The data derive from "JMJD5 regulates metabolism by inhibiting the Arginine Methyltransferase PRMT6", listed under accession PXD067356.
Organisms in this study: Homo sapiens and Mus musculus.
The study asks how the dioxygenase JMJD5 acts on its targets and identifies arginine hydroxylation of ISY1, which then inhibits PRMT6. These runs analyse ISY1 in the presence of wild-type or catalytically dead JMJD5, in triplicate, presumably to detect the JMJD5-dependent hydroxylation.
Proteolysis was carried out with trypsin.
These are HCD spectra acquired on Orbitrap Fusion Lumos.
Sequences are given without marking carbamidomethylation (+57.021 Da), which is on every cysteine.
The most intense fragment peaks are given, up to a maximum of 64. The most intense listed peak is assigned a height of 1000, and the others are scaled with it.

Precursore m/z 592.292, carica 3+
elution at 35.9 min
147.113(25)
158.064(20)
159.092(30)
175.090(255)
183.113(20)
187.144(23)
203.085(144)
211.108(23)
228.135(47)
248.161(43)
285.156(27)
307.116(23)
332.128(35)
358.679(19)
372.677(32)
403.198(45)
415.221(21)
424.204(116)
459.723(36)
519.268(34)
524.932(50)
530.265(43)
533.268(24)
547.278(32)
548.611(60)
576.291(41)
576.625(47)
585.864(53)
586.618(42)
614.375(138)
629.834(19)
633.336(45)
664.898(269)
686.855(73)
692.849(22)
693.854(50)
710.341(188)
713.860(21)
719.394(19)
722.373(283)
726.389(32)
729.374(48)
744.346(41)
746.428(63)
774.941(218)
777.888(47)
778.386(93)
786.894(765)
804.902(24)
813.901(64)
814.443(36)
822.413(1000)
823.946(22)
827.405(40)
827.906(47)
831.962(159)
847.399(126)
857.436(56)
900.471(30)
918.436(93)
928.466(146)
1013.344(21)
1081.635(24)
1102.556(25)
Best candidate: MAEANRALAHYRWW
Confidence: very high, 99%
Other contenders: none found
Modifications: none
Calculated monoisotopic mass: 1773.8522 Da
Explained intensity: 69%
Cleavages seen: 12 of 13
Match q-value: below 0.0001
Precursor neutral mass: 1773.854 Da
Residues the ladder does not order: none
Assignments:
mz,ion
159.092,Imm-W
175.090,a2
203.085,b2
332.128,b3
372.677,b7 2+
424.204,y5 2+
459.723,y6 2+
524.932,y12 3+
533.268,b10 2+
547.278,y3
548.611,y13 3+
586.618,precursor-NH3 3+
629.834,y9 2+
686.855,y10 2+
692.849,b12 2+
710.341,y4
713.860,y11-NH3 2+
722.373,y11 2+
744.346,b7
777.888,y12-H2O 2+
778.386,y12-NH3 2+
786.894,y12 2+
813.901,y13-NH3 2+
822.413,y13 2+
847.399,y5
857.436,b8
900.471,a9
918.436,y6
928.466,b9
1102.556,y8